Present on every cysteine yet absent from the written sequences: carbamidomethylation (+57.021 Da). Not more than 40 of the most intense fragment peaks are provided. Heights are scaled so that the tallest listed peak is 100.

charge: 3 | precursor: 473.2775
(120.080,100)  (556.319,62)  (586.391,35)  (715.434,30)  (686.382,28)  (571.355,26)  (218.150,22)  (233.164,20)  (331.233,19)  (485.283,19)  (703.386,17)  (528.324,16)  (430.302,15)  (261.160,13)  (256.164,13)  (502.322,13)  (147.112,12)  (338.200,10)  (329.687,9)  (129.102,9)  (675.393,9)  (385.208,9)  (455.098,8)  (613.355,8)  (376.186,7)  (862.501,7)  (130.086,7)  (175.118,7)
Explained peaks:
147.112 → y1
218.150 → y2
331.233 → y3
430.302 → y4
586.391 → y6
715.434 → y7
862.501 → y8
485.283 → b4
556.319 → b5
703.386 → b6
129.102 → y1-H2O
130.086 → y1-NH3
528.324 → a5
675.393 → a6
256.164 → internal-GVV
385.208 → internal-EGVV
120.080 → immonium F
Interpretation: SRLQAFEGVVIAK
ID confidence: confident
Next best: none found
Elemental formula: C64H108N18O18
Calculated mass: 1416.8089 Da
Explained intensity: 73%
Residues whose order the peaks leave open: S1-Q4, G8-V9

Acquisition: Conditions of this sample: material: biological traces on historical clothing; extract: SDS-PAGE single band, trypsin digest. The proteins were cleaved with trypsin. What were the spectra measured on? Orbitrap Astral.